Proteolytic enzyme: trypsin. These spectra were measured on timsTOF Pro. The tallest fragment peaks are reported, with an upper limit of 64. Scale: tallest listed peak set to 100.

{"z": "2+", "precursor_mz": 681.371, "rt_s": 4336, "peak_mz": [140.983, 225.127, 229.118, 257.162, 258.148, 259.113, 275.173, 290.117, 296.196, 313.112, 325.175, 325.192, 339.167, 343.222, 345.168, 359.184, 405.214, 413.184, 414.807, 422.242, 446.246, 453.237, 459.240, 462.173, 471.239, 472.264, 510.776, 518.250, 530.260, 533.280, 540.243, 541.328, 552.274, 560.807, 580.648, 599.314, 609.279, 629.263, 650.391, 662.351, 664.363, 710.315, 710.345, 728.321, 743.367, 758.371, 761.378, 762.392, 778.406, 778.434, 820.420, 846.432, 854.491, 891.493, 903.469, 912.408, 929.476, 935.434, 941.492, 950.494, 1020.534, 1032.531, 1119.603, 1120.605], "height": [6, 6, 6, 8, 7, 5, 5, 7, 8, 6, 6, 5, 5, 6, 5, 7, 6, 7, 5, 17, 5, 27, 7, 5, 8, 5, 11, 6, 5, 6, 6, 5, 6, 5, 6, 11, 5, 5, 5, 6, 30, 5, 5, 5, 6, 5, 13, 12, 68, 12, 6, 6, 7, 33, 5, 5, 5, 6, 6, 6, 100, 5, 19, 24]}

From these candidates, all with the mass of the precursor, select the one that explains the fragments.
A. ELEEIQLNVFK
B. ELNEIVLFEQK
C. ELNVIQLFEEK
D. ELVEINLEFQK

Option D. Looking at matched b and y ions, we get 1 for A, 4 for B, 2 for C and 10 for D.

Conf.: near certain
Peak annotations: 225.13 = b2-H2O, 229.12 = int(VE), 257.16 = y2-H2O, 258.15 = y2-NH3, 275.17 = y2, 405.21 = y3-NH3, 422.24 = y3, 446.25 = y7++, 453.24 = b4-H2O, 471.24 = b4, 510.78 = y8++, 533.28 = y4-H2O, 664.36 = y5, 761.38 = y6-NH3, 778.41 = y6, 891.49 = y7, 1020.53 = y8, 1119.60 = y9, 1120.61 = y9 M+1